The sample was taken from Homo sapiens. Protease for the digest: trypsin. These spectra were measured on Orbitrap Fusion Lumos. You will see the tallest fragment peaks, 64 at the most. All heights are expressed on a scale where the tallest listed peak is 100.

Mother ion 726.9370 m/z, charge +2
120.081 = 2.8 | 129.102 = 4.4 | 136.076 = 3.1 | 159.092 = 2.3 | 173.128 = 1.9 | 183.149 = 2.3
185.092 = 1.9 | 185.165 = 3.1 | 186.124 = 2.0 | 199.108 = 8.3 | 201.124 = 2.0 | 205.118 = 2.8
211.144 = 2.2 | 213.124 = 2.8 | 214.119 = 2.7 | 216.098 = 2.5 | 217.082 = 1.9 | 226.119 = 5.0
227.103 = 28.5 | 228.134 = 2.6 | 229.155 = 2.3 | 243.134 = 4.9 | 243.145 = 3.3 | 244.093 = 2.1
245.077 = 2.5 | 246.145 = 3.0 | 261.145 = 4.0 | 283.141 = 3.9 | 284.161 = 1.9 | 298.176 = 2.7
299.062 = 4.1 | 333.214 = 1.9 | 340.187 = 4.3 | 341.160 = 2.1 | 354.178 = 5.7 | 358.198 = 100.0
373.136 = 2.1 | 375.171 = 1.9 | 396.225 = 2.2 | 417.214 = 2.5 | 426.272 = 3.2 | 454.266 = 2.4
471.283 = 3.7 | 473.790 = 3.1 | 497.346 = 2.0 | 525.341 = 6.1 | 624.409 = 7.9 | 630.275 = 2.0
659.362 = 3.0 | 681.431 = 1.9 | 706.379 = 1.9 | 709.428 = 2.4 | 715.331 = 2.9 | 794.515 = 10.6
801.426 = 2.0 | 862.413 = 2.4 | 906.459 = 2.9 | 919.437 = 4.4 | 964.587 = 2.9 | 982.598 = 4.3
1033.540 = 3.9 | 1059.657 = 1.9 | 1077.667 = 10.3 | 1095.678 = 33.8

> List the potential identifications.
SPIKVVGLSTLPEI
Estimated probability: 99%

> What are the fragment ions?
* 358.198 = y3
* 1095.678 = b11
* 227.103 = int PE
* 794.515 = b8
* 1077.667 = b11-H2O
* 199.108 = int PE-CO
* 624.409 = b6
* 525.341 = b5
* 243.134 = y2-H2O
* 982.598 = b10
* 340.187 = y3-H2O
* 261.145 = y2
* 471.283 = y4
* 426.272 = b4
* 659.362 = y6
* 964.587 = b10-H2O
* 298.176 = b3
* 183.149 = int PI-CO
* 211.144 = int PI
* 497.346 = a5
* 201.124 = int LS
* 173.128 = int LS-CO
* 681.431 = b7
* 185.092 = b2

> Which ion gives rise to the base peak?
At m/z 358.198 the ion is y3, which denotes the last 3 residues (PEI), charge 1+.

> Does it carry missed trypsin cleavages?
1 left uncut: after K4.

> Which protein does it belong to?
Alcohol dehydrogenase 1 (ADH1, P00330, Saccharomyces cerevisiae), residues 316 to 329.